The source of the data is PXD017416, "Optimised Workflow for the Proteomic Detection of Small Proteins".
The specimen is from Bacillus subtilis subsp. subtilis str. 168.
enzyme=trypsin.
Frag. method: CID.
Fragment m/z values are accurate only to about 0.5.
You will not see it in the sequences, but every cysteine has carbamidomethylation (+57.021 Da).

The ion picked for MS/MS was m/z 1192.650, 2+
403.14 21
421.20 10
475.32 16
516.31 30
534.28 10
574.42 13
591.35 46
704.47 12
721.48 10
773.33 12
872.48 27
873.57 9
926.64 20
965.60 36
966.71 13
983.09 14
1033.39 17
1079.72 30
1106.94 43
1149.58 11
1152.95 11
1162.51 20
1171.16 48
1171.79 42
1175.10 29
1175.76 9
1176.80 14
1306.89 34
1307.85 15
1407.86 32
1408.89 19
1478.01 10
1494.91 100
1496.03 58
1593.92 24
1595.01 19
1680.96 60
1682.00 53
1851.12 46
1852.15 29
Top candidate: [+43.0058]-EFTIGLSVSTLNNPFFVSLKK, good, 90%
Elemental formula: C111H174N26O32 | Explained intensity: 81% | Cleavages seen: 15 of 20 | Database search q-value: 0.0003 | Source protein: Ribose import binding protein RbsB (rbsB, P36949) | Location: 37-57 | Neutral mass: 2383.285 Da | Order not shown by the fragments: L11-N12, P14-F15, S18-K21
Assignments:
1494.91: y13
1680.96: y15
1496.03: y13 iso1
1682.00: y15 iso1
591.35: b5
1851.12: y17
1106.94: y20^2
965.60: y8
1306.89: y11
1407.86: y12
1079.72: y9
516.31: b4-H2O
1852.15: y17 iso1
872.48: b8-H2O
1593.92: y14
403.14: b3-H2O
1595.01: y14 iso1
1408.89: y12 iso1
1033.39: y19^2
475.32: y4
1307.85: y11 iso1
1176.80: y10-NH3
574.42: y5
966.71: y8 iso1
773.33: b7-H2O
704.47: b6
534.28: b4
721.48: y6
421.20: b3
873.57: b8-H2O iso1
1175.76: y10-H2O